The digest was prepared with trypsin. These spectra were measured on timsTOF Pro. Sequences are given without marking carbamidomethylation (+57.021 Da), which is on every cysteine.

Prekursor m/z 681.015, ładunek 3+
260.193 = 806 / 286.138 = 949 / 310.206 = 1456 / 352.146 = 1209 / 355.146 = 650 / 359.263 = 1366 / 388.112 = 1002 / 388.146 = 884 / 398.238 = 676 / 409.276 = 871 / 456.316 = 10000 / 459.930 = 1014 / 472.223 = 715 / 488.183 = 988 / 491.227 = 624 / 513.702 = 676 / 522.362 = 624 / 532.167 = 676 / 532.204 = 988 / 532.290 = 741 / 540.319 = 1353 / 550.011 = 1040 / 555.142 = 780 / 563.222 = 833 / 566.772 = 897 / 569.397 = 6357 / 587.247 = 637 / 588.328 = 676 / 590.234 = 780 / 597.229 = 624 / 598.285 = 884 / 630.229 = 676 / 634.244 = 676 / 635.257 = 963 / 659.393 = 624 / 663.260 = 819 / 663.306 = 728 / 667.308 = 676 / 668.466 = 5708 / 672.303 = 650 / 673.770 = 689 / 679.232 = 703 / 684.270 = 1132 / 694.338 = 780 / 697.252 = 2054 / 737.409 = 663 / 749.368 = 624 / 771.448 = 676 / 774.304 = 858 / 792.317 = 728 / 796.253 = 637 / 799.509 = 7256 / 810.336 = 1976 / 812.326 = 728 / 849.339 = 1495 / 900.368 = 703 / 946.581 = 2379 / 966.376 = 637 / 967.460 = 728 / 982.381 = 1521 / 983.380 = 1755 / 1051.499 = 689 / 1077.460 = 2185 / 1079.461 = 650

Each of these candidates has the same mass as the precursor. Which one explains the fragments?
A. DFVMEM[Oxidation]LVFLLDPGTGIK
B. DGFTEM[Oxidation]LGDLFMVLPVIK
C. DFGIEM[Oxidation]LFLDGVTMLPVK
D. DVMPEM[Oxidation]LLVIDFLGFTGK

DGFTEM[Oxidation]LGDLFMVLPVIK, choice B.

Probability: 0.99
Matched peaks:
| m/z | ion |
|---|---|
| 456.316 | y4 |
| 799.509 | y7 |
| 569.397 | y5 |
| 668.466 | y6 |
| 946.581 | y8 |
| 1077.460 | b10-18 |
| 697.252 | b6 |
| 810.336 | b7 |
| 983.380 | b9 iso1 |
| 982.381 | b9 |
| 849.339 | b8-18 |
| 359.263 | y3 |
| 532.204 | b5-18 |
| 286.138 | int LGD |
| 260.193 | y2 |
| 792.317 | b7-18 |
| 679.232 | b6-18 |
| 737.409 | y13-18^2 |